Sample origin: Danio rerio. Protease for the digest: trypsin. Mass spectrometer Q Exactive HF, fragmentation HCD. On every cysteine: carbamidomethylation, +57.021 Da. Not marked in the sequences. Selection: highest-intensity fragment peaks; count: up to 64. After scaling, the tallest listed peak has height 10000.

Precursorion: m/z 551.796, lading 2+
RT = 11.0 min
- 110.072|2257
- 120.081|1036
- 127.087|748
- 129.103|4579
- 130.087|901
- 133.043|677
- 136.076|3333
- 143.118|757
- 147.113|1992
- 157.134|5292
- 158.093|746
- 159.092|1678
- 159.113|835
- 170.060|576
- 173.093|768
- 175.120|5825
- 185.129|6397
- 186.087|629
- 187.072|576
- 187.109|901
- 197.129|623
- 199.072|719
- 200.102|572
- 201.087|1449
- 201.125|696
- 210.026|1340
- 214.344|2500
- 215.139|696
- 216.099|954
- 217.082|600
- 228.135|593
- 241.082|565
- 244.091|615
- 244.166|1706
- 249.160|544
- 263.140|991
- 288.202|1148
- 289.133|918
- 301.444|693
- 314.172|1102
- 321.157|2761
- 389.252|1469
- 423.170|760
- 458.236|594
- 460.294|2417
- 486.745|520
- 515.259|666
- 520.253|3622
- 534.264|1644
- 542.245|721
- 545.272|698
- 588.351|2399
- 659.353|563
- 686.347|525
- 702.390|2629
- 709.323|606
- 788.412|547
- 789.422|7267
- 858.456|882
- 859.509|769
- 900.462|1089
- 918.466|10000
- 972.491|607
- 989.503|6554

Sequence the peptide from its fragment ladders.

Charge 2+ and m/z 551.796 put the neutral mass of the precursor at 1101.577 Da.

y ladder from the C-terminus, baseline water + proton = 19.018:
y1 175.120: +156.102 = R
y2 288.202: +113.082 = L/I
y3 389.252: +101.050 = T
y5 588.351: +199.099 = maybe A + Q; order not shown
y6 702.390: +114.039 = N
y7 789.422: +87.032 = S
y8 918.466: +129.044 = E
y9 989.503: +71.037 = A
Spacing between the final y ion and MH+: 113.08 = L/I

b series (read from the N-terminus; start 1.007, a proton):
b2 185.129: +184.122 = maybe A + L/I; order not shown
b3 314.172: +129.043 = E

That gives LAESN[199.099 Da]TLR; these steps do not settle the rest. Each L may be isoleucine.

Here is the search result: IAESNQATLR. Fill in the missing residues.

- QA: calculated 199.096, observed 199.099
The whole peptide comes to 1101.578 Da, against 1101.577 measured.

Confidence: confident, 99%
Fragment annotation: {"175.120": "y1", "288.202": "y2", "389.252": "y3", "588.351": "y5", "702.390": "y6", "789.422": "y7", "918.466": "y8", "989.503": "y9", "185.129": "b2", "314.172": "b3", "158.093": "y1-NH3", "900.462": "y8-H2O", "486.745": "y9-NH3++", "157.134": "a2", "173.093": "internal AT", "197.129": "internal TL-H2O", "199.072": "internal ES-H2O", "200.102": "internal QA", "201.087": "internal AE", "215.139": "internal TL", "217.082": "internal ES"}